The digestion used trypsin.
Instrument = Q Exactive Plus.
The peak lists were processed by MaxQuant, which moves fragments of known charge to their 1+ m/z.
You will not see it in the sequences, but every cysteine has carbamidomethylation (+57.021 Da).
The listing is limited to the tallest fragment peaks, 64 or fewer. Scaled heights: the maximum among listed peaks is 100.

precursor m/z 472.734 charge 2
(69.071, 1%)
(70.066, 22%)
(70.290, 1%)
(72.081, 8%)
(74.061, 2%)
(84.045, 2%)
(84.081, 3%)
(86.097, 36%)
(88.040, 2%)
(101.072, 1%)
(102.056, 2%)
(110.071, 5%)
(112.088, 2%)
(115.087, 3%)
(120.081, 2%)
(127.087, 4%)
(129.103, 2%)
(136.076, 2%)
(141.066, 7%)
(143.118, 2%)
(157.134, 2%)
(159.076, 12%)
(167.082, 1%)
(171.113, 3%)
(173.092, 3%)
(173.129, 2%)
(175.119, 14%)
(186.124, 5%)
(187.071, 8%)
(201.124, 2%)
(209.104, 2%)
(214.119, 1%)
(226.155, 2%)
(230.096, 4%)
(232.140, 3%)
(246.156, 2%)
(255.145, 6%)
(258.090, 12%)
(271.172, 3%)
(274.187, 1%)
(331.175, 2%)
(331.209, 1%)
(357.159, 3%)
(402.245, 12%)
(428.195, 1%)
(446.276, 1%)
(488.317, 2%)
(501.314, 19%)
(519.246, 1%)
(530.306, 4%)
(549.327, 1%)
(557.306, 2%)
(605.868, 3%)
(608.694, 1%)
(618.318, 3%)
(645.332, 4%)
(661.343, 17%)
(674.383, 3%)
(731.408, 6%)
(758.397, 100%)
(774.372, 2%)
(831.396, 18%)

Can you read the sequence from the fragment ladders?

The neutral mass calculated from the precursor m/z 472.734 and charge 2+ is 943.453 Da.

y ions read from the C-terminal end; the starting point is water plus a proton (19.018):
y1 175.119: +156.101 = R
y2 232.140: +57.021 = G
y3 331.209: +99.069 = V
y4 402.245: +71.036 = A
y5 501.314: +99.069 = V
y6 661.343: +160.029 = C(+57.02)
y7 758.397: +97.054 = P
Whole peptide (MH+) minus the last y ion: 186.06 = possibly W, or A + D, or E + G (order not shown)

Partial sequence: [186.06 Da]PCVAVGR.

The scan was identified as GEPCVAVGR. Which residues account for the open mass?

GE weighs 186.064, for the gap of 186.06.
Peptide mass: 943.455 Da (calculated).

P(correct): 99%
Fragment annotation:
mz,ion
175.119,y1
232.140,y2
331.209,y3
402.245,y4
501.314,y5
661.343,y6
331.175,y6++
758.397,y7
187.071,b2
159.076,a2
143.118,VA-CO internal
171.113,VA internal
230.096,PC-CO internal
258.090,PC internal
357.159,PCV internal
428.195,PCVA internal
70.066,imm. P
72.081,imm. V
84.045,imm. E-H2O
102.056,imm. E
112.088,imm. R-NH3